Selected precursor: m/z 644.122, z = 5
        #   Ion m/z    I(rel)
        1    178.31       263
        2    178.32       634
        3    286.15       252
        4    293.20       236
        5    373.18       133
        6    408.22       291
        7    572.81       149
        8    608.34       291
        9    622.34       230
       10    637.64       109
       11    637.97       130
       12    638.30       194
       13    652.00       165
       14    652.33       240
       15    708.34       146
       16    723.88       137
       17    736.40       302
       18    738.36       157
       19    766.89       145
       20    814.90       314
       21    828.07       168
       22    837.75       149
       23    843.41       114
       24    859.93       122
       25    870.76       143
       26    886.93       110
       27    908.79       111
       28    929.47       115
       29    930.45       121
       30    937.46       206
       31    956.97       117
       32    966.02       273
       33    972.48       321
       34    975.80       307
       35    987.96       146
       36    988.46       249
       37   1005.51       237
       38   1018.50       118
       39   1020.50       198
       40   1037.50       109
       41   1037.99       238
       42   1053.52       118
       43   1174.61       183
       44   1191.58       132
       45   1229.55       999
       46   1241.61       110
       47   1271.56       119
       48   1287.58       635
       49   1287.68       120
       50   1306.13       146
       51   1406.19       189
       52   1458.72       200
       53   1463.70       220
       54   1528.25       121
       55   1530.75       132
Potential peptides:
  FKDSIQTLGHVDSSGQVHC[Carbamidomethyl]VSPLLYESGR - very strong
Modified residues: carbamidomethylation on C19 | Theoretical neutral mass: 3215.5670 Da | Share of listed intensity explained: 50% | Bonds covered: 17 of 28 | Protein's organism: Homo sapiens
Matched peaks: 708.34 -> z6, 1005.51 -> z9, 814.90 -> z14^2, 843.41 -> z15^2, 886.93 -> z16^2, 930.45 -> z17^2, 987.96 -> z18^2, 1037.50 -> z19^2, 1241.61 -> z23^2, 828.07 -> z23^3, 870.76 -> z24^3, 937.46 -> z26^3, 975.80 -> z27^3, 1018.50 -> z28^3, 293.20 -> c2, 408.22 -> c3, 608.34 -> c5, 736.40 -> c6, 572.81 -> c10^2, 622.34 -> c11^2, 766.89 -> c14^2, 652.00 -> c18^3, 738.36 -> c20^3, 929.47 -> c25^3, 972.48 -> c26^3, 1020.50 -> c28^3, 373.18 -> b3-H2O, 652.33 -> c18^3 13C, 988.46 -> z18^2 13C, 1037.99 -> z19^2 13C

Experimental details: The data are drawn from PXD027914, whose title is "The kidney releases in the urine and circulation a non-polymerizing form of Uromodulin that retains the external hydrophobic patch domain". The origin of the sample is Homo sapiens. The sample was digested using trypsin. Frag. method: EThcD.